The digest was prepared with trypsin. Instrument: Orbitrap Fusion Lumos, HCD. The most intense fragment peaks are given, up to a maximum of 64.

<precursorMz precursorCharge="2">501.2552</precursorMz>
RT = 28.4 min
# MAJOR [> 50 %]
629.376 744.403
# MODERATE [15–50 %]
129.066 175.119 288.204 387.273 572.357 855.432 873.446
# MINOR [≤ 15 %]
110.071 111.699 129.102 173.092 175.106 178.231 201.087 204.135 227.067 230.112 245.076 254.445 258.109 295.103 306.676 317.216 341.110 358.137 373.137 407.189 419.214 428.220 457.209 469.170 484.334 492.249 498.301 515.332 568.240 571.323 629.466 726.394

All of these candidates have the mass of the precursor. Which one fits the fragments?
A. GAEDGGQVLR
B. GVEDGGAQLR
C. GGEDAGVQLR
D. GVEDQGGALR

A: GAEDGGQVLR.

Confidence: 0.99
Ion assignments: b(2) (129.066), internal AE-CO (173.092), y(1) (175.119), internal AE (201.087), internal ED-H2O (227.067), a(3) (230.112), internal ED (245.076), b(3) (258.109), y(2) (288.204), y(6)-NH3 2+ (306.676), internal DGGQ (358.137), b(4) (373.137), y(3) (387.273), y(8)-H2O 2+ (428.220), b(6)-H2O (469.170), prec-H2O 2+ (492.249), y(4)-NH3 (498.301), y(4) (515.332), y(5) (572.357), y(6) (629.376), y(7)-H2O (726.394), y(7) (744.403), y(8)-H2O (855.432), y(8) (873.446)